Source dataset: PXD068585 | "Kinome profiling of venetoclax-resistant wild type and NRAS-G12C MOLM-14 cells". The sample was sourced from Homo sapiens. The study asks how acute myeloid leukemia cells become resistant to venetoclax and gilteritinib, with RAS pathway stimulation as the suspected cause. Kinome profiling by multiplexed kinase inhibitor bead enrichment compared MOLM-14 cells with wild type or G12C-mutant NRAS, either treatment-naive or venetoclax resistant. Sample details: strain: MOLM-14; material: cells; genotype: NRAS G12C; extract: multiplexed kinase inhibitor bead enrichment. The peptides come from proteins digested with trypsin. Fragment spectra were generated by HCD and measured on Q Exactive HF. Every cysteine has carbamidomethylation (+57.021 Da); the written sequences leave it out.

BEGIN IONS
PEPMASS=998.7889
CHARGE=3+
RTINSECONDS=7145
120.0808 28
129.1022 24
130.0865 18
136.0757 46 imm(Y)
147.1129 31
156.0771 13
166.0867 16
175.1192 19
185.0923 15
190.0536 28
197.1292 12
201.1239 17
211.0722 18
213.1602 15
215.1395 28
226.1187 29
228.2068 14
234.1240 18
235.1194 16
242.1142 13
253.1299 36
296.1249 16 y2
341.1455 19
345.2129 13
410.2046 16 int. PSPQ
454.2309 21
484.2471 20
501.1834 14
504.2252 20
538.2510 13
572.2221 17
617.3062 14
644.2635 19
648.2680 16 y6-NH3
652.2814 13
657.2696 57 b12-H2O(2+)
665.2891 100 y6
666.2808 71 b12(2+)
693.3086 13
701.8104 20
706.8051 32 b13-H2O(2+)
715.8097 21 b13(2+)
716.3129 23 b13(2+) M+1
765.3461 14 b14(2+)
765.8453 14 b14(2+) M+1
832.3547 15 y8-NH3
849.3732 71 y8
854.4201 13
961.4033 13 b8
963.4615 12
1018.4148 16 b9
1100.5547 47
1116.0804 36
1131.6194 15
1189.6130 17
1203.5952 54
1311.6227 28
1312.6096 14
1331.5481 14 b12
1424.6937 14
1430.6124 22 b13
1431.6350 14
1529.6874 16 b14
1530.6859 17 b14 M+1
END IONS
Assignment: VMDM(ox)LHSMGPDTVVITSSDLPSPQGSNY
How sure: very low
Not ruled out: VMDMLHSM(ox)GPDTVVITSSDLPSPQGSNY [very low]; VM(ox)DMLHSMGPDTVVITSSDLPSPQGSNY [very low]
The site of the modification is ambiguous.
Organism: Homo sapiens; Neutral mass: 2993.345 Da